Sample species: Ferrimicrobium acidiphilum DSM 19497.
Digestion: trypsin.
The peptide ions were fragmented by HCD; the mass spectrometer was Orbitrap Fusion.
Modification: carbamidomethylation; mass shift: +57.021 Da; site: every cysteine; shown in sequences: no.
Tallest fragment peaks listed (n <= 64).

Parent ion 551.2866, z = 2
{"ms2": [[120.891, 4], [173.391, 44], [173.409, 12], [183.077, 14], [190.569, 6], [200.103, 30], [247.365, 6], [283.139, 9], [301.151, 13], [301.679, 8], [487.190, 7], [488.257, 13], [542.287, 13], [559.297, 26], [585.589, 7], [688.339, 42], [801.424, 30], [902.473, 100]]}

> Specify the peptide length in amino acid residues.
The peptide is 10 residues long.

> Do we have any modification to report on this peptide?
No modification to report.

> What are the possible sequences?
AQTLEANQAR
Conf.: 0.99

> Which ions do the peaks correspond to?
902.473 = y8 | 688.339 = y6 | 200.103 = b2 | 801.424 = y7 | 559.297 = y5 | 183.077 = b2-NH3 | 488.257 = y4 | 301.151 = b3 | 542.287 = p-H2O²⁺ | 283.139 = b3-H2O

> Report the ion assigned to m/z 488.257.
m/z 488.257 is due to y4, that is, the last 4 residues (NQAR), charge 1+.

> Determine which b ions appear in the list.
b2 and b3.

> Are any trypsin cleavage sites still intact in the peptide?
None.